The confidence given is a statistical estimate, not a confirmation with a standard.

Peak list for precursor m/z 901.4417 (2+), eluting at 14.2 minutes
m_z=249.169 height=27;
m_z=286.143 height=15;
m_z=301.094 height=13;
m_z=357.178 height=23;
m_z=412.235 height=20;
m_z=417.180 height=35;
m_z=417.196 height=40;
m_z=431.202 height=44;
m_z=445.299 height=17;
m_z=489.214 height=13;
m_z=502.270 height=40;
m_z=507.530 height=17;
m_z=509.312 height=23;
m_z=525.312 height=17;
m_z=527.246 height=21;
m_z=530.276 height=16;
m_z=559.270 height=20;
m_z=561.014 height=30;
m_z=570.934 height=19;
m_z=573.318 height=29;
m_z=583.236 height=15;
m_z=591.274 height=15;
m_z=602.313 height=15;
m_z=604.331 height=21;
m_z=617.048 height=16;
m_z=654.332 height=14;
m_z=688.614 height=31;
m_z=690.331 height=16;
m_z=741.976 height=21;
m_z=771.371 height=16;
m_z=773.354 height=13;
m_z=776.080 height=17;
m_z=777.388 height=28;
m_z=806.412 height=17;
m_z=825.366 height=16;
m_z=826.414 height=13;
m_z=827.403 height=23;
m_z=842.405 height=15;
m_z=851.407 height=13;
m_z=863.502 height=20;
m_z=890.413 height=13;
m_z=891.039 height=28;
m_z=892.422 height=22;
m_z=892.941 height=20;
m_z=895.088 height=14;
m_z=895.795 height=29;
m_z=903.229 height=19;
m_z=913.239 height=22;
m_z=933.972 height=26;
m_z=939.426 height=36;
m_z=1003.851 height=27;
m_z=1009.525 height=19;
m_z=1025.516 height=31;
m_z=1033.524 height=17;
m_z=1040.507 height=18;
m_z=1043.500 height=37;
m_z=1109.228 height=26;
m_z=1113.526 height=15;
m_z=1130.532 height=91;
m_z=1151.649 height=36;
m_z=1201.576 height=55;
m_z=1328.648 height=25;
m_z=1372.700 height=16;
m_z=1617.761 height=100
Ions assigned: 604.331 is y5 | 1043.500 is y8 +EFY | 1130.532 is y9 +S | 1201.576 is y10 +A | 1617.761 is y14 | 431.202 is b4 | 1113.526 is y9-NH3 | 654.332 is b7-H2O | 892.422 is parent-H2O++ | 892.941 is parent-NH3++ | 286.143 is DVA internal | 357.178 is NIE internal | 417.180 is AMDV internal
Hits:
1. IAMDVAASEFYNIETK | 90%
Modifications: none | Elemental formula: C80H124N18O27S | Theoretical neutral mass: 1800.8604 Da | Error: +4.7 ppm | Share of listed intensity explained: 31% | Bonds covered: 6 of 15 | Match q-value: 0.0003 | Source protein: Enolase (ENO, A0A509AQ68) | Residues: 250-265 | Measured neutral mass: 1800.869 Da | Order not shown by the fragments: I1-A2, M3-D4, V5-A6, E9-Y11, N12-K16

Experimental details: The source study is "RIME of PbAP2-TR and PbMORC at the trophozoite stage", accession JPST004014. The sample analysed here came from Plasmodium berghei. The peptides come from proteins digested with trypsin.